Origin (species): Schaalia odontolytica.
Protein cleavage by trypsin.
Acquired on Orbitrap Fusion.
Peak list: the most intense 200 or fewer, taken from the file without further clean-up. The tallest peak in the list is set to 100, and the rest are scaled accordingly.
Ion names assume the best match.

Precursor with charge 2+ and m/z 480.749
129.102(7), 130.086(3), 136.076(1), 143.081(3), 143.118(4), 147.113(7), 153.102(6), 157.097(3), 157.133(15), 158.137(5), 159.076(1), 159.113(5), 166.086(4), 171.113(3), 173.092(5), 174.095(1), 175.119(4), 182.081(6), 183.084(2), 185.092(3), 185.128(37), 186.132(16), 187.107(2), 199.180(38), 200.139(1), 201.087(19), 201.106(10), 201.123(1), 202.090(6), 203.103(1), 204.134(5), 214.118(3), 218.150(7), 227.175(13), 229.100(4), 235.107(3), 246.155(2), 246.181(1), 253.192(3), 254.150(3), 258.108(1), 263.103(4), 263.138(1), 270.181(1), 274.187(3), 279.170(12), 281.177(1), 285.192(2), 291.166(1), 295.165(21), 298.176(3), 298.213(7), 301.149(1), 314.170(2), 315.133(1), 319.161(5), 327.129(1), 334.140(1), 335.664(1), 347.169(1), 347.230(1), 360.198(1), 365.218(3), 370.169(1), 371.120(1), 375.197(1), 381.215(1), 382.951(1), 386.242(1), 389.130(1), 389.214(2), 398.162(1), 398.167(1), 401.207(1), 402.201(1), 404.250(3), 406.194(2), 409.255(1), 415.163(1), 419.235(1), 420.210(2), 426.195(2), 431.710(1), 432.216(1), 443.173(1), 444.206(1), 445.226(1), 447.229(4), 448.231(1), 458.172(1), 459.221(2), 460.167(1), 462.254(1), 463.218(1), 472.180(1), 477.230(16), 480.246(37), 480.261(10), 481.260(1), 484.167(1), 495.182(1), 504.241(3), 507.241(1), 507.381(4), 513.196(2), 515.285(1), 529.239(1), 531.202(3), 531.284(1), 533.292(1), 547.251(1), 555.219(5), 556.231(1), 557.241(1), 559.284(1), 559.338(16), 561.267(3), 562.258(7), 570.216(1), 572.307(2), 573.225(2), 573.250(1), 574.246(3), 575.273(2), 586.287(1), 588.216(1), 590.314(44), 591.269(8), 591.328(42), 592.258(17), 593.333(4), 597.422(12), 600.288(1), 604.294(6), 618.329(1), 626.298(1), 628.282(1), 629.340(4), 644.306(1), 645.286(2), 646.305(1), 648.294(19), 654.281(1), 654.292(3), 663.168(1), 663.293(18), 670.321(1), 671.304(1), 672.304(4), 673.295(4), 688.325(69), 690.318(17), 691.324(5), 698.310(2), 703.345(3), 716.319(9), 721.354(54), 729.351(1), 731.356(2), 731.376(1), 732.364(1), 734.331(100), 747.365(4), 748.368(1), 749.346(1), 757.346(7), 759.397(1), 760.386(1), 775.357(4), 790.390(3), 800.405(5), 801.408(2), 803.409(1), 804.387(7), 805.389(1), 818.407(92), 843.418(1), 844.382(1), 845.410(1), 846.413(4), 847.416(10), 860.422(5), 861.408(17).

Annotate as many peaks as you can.
147.11 → y1
204.13 → y2
319.16 → y3
420.21 → y4
477.23 → y5
592.26 → y6
663.29 → y7
734.33 → y8
847.42 → y9
227.18 → b2
298.21 → b3
129.10 → y1-H2O
130.09 → y1-NH3
187.11 → y2-NH3
301.15 → y3-H2O
402.20 → y4-H2O
459.22 → y5-H2O
574.25 → y6-H2O
645.29 → y7-H2O
716.32 → y8-H2O
199.18 → a2
258.11 → int. AAD
389.13 → int. DGTD

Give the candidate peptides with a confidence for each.
LIAADGTDGK
Assignment confidence: high

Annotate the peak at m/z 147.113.
Peak m/z 147.113 -> y1: the last residue (K), charge 1+.

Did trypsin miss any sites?
No missed sites.

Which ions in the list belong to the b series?
b2 and b3.